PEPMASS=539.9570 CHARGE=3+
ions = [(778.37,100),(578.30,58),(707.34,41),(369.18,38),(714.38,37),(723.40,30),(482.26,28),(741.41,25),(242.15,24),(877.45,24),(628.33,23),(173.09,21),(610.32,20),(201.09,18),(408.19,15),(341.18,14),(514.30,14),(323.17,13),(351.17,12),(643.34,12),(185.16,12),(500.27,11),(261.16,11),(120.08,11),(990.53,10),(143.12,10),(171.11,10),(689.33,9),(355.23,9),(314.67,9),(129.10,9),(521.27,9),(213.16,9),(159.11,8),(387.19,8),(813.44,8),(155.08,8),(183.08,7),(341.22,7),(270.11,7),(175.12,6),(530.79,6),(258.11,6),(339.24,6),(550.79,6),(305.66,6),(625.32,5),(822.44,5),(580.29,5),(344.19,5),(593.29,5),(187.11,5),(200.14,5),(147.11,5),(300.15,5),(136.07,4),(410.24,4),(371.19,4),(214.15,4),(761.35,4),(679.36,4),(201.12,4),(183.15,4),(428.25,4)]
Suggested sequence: EASVLQLVAEGLM(+15.99)NK (very strong, 99%)
Modifications: oxidation on M13
Elemental formula: C69H120N18O24S
Calculated monoisotopic mass: 1616.8444 Da
Precursor mass error: +3.0 ppm
Bond coverage: 12 of 14
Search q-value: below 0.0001
Neutral mass: 1616.849 Da
Residues the ladder does not order: E1-A2, S3-V4
Fragment matches: 129.10: y1-18, 143.12: internal-VA-28, 147.11: y1, 159.11: internal-SV-28, 171.11: internal-VA, 173.09: a2, 183.08: b2-18, 185.16: internal-VL-28, 187.11: internal-SV, 201.09: b2, 213.16: internal-VL, 214.15: internal-LQ-28, 242.15: internal-LQ, 258.11: internal-AEG, 261.16: y2, 270.11: b3-18, 300.15: internal-VAE, 341.22: internal-VLQ, 344.19: y3-64, 355.23: internal-LQL, 369.18: b4-18, 371.19: internal-AEGL, 387.19: b4, 408.19: y3, 428.25: internal-SVLQ, 482.26: b5-18, 500.27: b5, 514.30: y5-64, 521.27: y4, 550.79: y10-18(2+), 578.30: y5, 610.32: b6-18, 628.33: b6, 643.34: y6-64, 689.33: y6-18, 707.34: y6, 714.38: y7-64, 723.40: b7-18, 741.41: b7, 761.35: y7-17, 778.37: y7, 813.44: y8-64, 877.45: y8, 990.53: y9

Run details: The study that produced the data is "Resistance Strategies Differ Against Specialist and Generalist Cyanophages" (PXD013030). Sample details: organism: Synechococcus; treatment: cyanophage infection. The digesting enzyme was trypsin. Fragmentation was carried out by HCD, with Q Exactive as the instrument.